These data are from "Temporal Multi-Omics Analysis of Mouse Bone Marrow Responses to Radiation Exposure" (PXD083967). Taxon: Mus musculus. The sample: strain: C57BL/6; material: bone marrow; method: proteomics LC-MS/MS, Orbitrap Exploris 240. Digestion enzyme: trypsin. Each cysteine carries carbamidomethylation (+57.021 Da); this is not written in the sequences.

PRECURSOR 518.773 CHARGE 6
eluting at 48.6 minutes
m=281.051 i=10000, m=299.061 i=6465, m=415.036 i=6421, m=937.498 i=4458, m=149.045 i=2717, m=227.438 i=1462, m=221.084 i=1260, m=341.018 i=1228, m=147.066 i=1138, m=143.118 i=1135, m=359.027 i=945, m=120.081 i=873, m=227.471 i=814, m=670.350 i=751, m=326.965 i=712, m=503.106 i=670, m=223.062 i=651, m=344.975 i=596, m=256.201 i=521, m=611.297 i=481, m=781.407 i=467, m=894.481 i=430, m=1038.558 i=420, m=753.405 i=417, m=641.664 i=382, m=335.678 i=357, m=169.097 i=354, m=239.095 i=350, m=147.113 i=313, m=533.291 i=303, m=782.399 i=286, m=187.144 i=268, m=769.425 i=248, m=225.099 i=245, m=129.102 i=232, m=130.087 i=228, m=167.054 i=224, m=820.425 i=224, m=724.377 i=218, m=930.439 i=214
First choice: unidentified
Observed mass: 3106.594 Da